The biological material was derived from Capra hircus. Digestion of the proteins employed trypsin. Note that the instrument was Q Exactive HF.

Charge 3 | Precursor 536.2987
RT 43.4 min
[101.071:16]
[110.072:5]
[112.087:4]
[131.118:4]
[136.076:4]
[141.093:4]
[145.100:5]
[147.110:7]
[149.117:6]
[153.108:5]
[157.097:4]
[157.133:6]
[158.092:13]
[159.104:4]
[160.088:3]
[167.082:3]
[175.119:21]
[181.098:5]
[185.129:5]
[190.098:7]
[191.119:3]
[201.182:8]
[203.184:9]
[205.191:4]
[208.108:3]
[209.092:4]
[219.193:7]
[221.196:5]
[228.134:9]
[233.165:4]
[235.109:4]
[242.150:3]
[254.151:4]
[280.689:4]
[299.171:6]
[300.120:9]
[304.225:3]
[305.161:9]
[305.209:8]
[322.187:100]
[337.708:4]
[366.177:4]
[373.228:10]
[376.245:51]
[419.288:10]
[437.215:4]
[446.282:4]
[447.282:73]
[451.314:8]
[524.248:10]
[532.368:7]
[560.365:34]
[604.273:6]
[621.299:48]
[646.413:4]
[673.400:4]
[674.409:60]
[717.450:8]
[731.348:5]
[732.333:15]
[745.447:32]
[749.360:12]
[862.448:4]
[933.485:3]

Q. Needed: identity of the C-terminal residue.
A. That is arginine (R).

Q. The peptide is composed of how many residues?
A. Residue count: 12.

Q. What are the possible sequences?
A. [iTRAQ8plex]-AALNALQPSDFR
Conf.: 99%

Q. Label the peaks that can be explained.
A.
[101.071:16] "imm. Q"
[110.072:5] "unknown"
[112.087:4] "imm. R-NH3"
[131.118:4] "unknown"
[136.076:4] "unknown"
[141.093:4] "unknown"
[145.100:5] "unknown"
[147.110:7] "unknown"
[149.117:6] "unknown"
[153.108:5] "unknown"
[157.097:4] "unknown"
[157.133:6] "internal AL-CO"
[158.092:13] "y1-NH3"
[159.104:4] "unknown"
[160.088:3] "unknown"
[167.082:3] "unknown"
[175.119:21] "y1"
[181.098:5] "unknown"
[185.129:5] "internal AL"
[190.098:7] "unknown"
[191.119:3] "unknown"
[201.182:8] "unknown"
[203.184:9] "unknown"
[205.191:4] "unknown"
[208.108:3] "unknown"
[209.092:4] "unknown"
[219.193:7] "unknown"
[221.196:5] "unknown"
[228.134:9] "internal LN"
[233.165:4] "unknown"
[235.109:4] "unknown"
[242.150:3] "internal LQ"
[254.151:4] "unknown"
[280.689:4] "unknown"
[299.171:6] "internal ALN"
[300.120:9] "internal PSD"
[304.225:3] "unknown"
[305.161:9] "y2-NH3"
[305.209:8] "unknown"
[322.187:100] "y2"
[337.708:4] "unknown"
[366.177:4] "y6-H2O++"
[373.228:10] "unknown"
[376.245:51] "b1"
[419.288:10] "a2"
[437.215:4] "y3"
[446.282:4] "unknown"
[447.282:73] "b2"
[451.314:8] "unknown"
[524.248:10] "y4"
[532.368:7] "a3"
[560.365:34] "b3"
[604.273:6] "y5-NH3"
[621.299:48] "y5"
[646.413:4] "unknown"
[673.400:4] "unknown"
[674.409:60] "b4"
[717.450:8] "unknown"
[731.348:5] "y6-H2O"
[732.333:15] "y6-NH3"
[745.447:32] "b5"
[749.360:12] "y6"
[862.448:4] "y7"
[933.485:3] "y8"

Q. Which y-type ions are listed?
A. y1, y2, y3, y4, y5, y6, y7 and y8.

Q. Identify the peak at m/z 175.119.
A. The signal at m/z 175.119 is annotated y1: the last residue (R), charge 1+.

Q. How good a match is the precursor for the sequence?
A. Using the theoretical m/z of 536.3000, one obtains an error of -2.4 ppm.